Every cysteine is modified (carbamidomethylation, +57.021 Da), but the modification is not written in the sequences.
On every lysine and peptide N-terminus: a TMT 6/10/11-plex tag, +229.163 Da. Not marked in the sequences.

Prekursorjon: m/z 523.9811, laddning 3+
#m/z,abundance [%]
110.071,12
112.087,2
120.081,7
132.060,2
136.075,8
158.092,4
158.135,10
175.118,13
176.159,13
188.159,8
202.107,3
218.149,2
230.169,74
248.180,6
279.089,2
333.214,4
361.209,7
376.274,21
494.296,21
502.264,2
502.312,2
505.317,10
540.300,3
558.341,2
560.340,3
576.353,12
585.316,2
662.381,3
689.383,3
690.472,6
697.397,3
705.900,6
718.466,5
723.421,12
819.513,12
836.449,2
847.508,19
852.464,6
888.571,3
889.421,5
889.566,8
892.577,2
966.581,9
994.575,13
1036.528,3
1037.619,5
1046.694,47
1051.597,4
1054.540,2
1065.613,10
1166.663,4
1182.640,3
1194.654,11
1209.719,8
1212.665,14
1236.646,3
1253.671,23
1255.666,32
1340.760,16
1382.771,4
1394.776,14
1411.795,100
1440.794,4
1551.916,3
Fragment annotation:
- 230.169: whole tag
- 376.274: y1
- 847.508: b3
- 994.575: b4
- 576.353: y3
- 723.421: y4
- 819.513: a3
- 1194.654: b6
- 505.317: y2
- 1065.613: b5
- 966.581: a4
- 1209.719: y6
- 361.209: b1
- 120.081: imm(F)
- 852.464: y5
- 690.472: a2
- 718.466: b2
- 1037.619: a5
- 333.214: a1
- 1166.663: a6
- 558.341: y3-H2O
Assignment: MKEFAEK
Conf.: almost certain, 99%
Molecular formula: C63[13C]12H123N12[15N]3O18S
Monoisotopic mass: 1568.9205 Da
Precursor error: +0.6 ppm
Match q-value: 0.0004
Observed mass: 1568.921 Da
Residues the ladder does not order: none

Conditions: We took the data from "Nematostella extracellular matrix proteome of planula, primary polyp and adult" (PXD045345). The sample was obtained from Nematostella vectensis. The protein sample was treated with trypsin for digestion. These spectra were measured on Q Exactive.